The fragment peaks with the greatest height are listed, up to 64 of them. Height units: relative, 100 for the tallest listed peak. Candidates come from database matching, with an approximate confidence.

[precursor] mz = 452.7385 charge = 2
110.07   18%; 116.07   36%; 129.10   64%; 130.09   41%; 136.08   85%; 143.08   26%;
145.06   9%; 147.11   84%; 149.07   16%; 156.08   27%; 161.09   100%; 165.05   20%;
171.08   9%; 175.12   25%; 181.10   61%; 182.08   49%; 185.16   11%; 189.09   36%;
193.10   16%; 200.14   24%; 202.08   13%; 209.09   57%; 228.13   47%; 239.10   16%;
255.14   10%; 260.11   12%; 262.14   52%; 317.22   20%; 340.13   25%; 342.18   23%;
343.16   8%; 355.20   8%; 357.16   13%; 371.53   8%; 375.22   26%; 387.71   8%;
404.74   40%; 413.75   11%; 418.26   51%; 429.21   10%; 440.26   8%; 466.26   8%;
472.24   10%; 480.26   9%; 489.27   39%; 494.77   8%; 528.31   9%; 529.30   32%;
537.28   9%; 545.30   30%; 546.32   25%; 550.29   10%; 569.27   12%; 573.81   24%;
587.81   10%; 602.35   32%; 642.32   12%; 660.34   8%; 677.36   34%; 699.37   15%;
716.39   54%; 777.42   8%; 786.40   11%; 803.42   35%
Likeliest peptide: TSNLNIDK
Reliability: firm, 99%
Precursor mass error: -4.1 ppm; Intensity explained: 38%; Cleavages seen: 7 of 7; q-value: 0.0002; Order taken from the database: none
Peak assignments: 147.11 -> y1, 262.14 -> y2, 375.22 -> y3, 489.27 -> y4, 602.35 -> y5, 716.39 -> y6, 803.42 -> y7, 189.09 -> b2, 129.10 -> y1-H2O, 130.09 -> y1-NH3, 472.24 -> y4-NH3, 699.37 -> y6-NH3, 786.40 -> y7-NH3, 171.08 -> b2-H2O, 161.09 -> a2, 342.18 -> int. NLN, 429.21 -> int. SNLN

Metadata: Peptides were produced with trypsin as the protease. Acquired on Orbitrap Exploris 480 with HCD.